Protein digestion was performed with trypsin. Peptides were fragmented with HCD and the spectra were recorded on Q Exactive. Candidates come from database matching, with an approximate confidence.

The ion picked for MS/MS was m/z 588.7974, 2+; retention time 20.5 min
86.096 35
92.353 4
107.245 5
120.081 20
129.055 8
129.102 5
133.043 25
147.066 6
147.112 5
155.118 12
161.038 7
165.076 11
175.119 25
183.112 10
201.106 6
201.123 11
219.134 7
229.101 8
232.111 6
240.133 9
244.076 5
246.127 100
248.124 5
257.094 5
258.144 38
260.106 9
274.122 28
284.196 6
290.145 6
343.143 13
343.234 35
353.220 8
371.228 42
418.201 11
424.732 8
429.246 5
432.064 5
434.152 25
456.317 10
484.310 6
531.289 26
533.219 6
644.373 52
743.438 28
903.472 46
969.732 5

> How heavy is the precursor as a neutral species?
That works out to 1175.580 Da: (m/z − 1.00728) × 2.

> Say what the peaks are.
175.119: y1 +R | 290.145: y2 +D | 418.201: y3 +Q | 531.289: y4 +I | 644.373: y5 +I | 743.438: y6 +V | 903.472: y7 +C(+57.02) | 274.122: b2 +C(+57.02)L | 434.152: b3 +C(+57.02) | 533.219: b4 +V | 133.043: a1 | 246.127: a2 | 232.111: int. C(+57.02)V-CO | 260.106: int. C(+57.02)V | 86.096: imm L/I

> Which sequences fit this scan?
C(+57.02)LC(+57.02)VIIQDR
ID confidence: 99%

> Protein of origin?
Non-specific lipid transfer protein GPI-anchored 14 (LTPG14, O64865, Arabidopsis thaliana), residues 74 to 82; it is shared, with other genes numbering 3.

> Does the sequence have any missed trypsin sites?
It has none.

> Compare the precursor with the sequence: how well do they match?
The error is +1.0 ppm relative to the theoretical m/z of 588.7968.

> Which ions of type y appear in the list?
y1, y2, y3, y4, y5, y6 and y7.